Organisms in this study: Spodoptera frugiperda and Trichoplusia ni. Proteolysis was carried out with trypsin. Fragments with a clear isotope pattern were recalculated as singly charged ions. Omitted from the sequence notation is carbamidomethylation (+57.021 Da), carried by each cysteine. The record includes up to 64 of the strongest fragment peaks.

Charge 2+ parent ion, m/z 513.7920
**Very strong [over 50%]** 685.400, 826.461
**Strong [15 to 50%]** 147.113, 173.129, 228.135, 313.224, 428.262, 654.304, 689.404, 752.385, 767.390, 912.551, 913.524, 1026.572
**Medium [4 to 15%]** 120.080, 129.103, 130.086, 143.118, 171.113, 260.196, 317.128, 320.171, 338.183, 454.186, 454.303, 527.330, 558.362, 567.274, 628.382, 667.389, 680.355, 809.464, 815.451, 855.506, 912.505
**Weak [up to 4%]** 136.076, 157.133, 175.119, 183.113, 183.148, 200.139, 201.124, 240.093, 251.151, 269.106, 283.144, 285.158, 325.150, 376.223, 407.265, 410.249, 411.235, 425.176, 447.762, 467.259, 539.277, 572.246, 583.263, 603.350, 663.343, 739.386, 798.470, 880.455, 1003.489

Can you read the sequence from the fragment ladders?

Precursor (2+) at m/z 513.7920: neutral mass 1025.569 Da.

y ladder, read from the C-terminal end, beginning with water plus a proton (19.018):
y1 147.113: +128.095 = K
y2 260.196: +113.083 = L/I
y? 558.362: +298.166 = unidentified residues
y? 689.404: +131.042 = M
y? 826.461: +137.057 = H
The last y ion falls 200.12 short of MH+, which corresponds to maybe L/I + S, or T + V; order not shown

b series from the N-terminal end, starting value H+ (1.007):
b2 201.124: +200.117 = maybe L/I + S, or T + V; order not shown
b3 338.183: +137.059 = H
b5 583.263: +245.080 = maybe M + N; order not shown
b6 654.304: +71.041 = A
b7 767.390: +113.086 = L/I
Remaining mass between the last b ion and MH+ - H2O: 241.18 = maybe K + L/I; order not shown

Joining the ladders at b 583.263 and y 558.362: 114.04 = N

Partial sequence: <gap 200.117>HMNALLK. L stands for leucine or isoleucine, which have the same mass.

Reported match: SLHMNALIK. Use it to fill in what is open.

The gap of 200.117 is SL, calculated 200.116.
Calculated mass 1025.569 Da; observed 1025.569 Da.

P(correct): 99%
Assignments:
147.113	y1
260.196	y2
558.362	y5
689.404	y6
826.461	y7
201.124	b2
338.183	b3
583.263	b5
654.304	b6
767.390	b7
129.103	y1-H2O
130.086	y1-NH3
183.113	b2-H2O
320.171	b3-H2O
173.129	a2
1026.572	p
317.128	internal MNA
454.186	internal HMNA